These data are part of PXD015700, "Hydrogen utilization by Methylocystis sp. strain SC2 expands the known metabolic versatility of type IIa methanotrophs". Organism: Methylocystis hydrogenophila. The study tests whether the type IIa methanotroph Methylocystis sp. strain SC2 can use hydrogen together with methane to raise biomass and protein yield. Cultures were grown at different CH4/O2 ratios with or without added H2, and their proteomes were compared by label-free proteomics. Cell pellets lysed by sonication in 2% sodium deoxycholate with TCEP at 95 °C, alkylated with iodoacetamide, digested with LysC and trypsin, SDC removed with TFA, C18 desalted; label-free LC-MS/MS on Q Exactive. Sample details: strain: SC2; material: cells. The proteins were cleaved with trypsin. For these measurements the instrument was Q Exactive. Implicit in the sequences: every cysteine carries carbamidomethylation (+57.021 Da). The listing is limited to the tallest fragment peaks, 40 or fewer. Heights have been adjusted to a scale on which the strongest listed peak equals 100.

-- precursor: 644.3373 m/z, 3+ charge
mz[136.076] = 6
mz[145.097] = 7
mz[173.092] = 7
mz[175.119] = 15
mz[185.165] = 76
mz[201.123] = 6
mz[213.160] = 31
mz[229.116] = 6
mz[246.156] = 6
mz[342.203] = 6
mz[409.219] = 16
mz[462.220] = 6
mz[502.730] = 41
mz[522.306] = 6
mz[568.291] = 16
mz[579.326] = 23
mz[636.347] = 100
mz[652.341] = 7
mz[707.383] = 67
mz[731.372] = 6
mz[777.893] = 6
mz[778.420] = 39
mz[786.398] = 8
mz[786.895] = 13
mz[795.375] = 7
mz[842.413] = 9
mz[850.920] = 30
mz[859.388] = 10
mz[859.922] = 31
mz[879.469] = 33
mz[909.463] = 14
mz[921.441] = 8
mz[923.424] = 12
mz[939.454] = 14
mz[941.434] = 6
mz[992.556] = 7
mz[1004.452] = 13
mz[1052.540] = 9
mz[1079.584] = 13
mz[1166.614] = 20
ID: IVEQGTH(ox)ASLTAAGGLYAR
Conf.: 0.55
Close rivals: another sequence or form [0.45]
Assignments:
mz[136.076] = 6 Imm-Y
mz[145.097] = 7 TA-CO internal
mz[173.092] = 7 TA internal
mz[175.119] = 15 y1
mz[185.165] = 76 a2
mz[201.123] = 6 SL internal
mz[213.160] = 31 b2
mz[229.116] = 6 VE internal
mz[246.156] = 6 y2
mz[342.203] = 6 b3
mz[409.219] = 16 y3
mz[462.220] = 6 ?
mz[502.730] = 41 ?
mz[522.306] = 6 y4
mz[568.291] = 16 b11-H2O++
mz[579.326] = 23 y5
mz[636.347] = 100 y6
mz[652.341] = 7 y13++
mz[707.383] = 67 y7
mz[731.372] = 6 y15++
mz[777.893] = 6 ?
mz[778.420] = 39 y8
mz[786.398] = 8 y16-H2O++
mz[786.895] = 13 y16-NH3++
mz[795.375] = 7 ?
mz[842.413] = 9 ?
mz[850.920] = 30 y17-H2O++
mz[859.388] = 10 ?
mz[859.922] = 31 y17++
mz[879.469] = 33 y9
mz[909.463] = 14 y18++
mz[921.441] = 8 b9-H2O
mz[923.424] = 12 ?
mz[939.454] = 14 b9
mz[941.434] = 6 ?
mz[992.556] = 7 y10
mz[1004.452] = 13 ?
mz[1052.540] = 9 b10
mz[1079.584] = 13 y11
mz[1166.614] = 20 ?